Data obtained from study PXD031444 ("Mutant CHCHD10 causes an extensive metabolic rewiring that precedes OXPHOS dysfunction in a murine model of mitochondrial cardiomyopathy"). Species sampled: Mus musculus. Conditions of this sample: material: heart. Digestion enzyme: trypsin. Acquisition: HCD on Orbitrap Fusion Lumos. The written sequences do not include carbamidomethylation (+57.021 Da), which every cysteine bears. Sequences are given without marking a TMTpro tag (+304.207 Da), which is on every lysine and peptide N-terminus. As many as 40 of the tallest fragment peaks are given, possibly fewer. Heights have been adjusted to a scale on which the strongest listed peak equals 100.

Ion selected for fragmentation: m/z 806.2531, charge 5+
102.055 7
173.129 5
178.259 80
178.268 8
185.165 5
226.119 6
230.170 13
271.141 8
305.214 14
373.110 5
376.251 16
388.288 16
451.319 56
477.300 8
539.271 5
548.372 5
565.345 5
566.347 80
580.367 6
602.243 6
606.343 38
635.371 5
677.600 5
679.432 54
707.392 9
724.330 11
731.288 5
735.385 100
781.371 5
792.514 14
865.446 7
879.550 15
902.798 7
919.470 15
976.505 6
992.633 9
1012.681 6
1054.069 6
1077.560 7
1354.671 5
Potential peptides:
#1 ATEEPSGTGSDELIKSDQVNGVLVLSLLDK: 90%
Mods: only the fixed ones
Chemical formula: C157[13C]21H299N37[15N]6O60
Calculated monoisotopic mass: 4026.2194 Da
Cleavages seen: 11 of 29
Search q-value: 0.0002
Taxon: Mus musculus
Residues whose order the peaks leave open: P5-S6, G7-V24
Ion assignments:
- 451.319: y1
- 566.347: y2
- 679.432: y3
- 792.514: y4
- 879.550: y5
- 992.633: y6
- 376.251: b1
- 477.300: b2
- 606.343: b3
- 735.385: b4
- 919.470: b6
- 707.392: a4
- 271.141: internal-VNG
- 635.371: internal-KSD
- 102.055: immonium E
- 305.214: intact tag